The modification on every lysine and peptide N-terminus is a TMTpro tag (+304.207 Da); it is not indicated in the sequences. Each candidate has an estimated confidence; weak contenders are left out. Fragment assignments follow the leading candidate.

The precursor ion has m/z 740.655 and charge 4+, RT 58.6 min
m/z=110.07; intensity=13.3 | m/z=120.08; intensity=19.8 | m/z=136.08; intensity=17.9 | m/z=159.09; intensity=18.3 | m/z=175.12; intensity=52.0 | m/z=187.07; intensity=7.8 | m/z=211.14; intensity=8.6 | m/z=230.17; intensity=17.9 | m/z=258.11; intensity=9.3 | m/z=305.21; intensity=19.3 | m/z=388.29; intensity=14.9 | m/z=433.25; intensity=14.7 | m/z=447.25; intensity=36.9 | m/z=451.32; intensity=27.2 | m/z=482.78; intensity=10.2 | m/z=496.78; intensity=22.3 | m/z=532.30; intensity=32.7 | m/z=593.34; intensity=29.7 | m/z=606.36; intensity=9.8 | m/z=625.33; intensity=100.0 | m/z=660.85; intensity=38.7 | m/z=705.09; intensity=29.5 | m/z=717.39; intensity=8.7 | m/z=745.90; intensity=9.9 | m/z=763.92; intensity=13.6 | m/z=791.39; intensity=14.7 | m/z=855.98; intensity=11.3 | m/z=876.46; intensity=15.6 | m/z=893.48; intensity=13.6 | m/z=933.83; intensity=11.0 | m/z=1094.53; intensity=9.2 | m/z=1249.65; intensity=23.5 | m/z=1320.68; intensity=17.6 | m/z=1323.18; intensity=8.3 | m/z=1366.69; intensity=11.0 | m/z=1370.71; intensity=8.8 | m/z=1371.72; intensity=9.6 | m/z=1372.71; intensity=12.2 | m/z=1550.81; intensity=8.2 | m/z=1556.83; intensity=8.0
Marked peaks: 136.08 is Imm-Y; 159.09 is Imm-W; 175.12 is y1; 187.07 is internal AD; 258.11 is internal AAD; 305.21 is cleaved tag; 447.25 is b5++; 496.78 is b6++; 532.30 is b7++; 593.34 is y5; 606.36 is y7++; 625.33 is b9++; 660.85 is b10++; 717.39 is b11++; 745.90 is b12++; 763.92 is y10++; 855.98 is y12++; 876.46 is b5-NH3; 893.48 is b5; 1249.65 is b9; 1320.68 is b10
Possible identities:
1. RMATEVAADALGEEWKGYVVR [99%]
Molecular formula: C119[13C]14H213N31[15N]4O38S
Calculated mass: 2958.5883 Da
Intensity explained: 66%
Backbone bonds with an ion: 10 of 20
From protein: Small ribosomal subunit protein eS6 (RPS6, P62753)
Species: Homo sapiens
Neutral mass: 2958.591 Da
Stretches of unproven order: R1-E5, A8-D9, W15-K16, G17-V20

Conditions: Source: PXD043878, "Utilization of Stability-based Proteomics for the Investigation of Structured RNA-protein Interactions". Organism of origin: Homo sapiens. Sample details: strain: LNCaP; material: nuclear lysate. Protease: trypsin. These are HCD spectra acquired on Orbitrap Exploris 480.